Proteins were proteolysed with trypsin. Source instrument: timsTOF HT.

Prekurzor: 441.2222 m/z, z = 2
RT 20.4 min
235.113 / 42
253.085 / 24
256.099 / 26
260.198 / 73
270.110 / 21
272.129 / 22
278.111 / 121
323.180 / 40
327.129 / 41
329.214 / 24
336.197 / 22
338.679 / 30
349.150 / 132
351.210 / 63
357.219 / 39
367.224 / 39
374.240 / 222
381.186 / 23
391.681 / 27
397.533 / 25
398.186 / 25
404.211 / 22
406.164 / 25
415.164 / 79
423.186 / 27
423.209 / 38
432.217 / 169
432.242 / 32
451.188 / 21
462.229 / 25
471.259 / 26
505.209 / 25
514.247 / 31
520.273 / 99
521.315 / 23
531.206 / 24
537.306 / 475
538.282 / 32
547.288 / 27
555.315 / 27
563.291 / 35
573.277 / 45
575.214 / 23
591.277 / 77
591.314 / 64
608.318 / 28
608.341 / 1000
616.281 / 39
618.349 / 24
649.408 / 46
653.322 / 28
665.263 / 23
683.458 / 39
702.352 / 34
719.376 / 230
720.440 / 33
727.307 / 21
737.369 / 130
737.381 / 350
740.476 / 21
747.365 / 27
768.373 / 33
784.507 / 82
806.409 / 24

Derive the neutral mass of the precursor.
Using (m/z − 1.00728) × 2, the mass is 880.430 Da.

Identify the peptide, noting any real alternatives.
GSEAYNLK (confident)

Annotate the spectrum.
ion	m/z
y2	260.20
y3	374.24
y4	537.31
y5	608.34
y6	737.38
y3-17	357.22
y4-17	520.27
y5-17	591.31
y6-18	719.38
y7-18	806.41
b4-18	327.13
parent-18(2+)	432.22
internal AYN	349.15

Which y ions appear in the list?
y2, y3, y4, y5 and y6.

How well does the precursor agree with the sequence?
The error is +0.9 ppm relative to the theoretical m/z of 441.2218.

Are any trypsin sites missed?
It has none.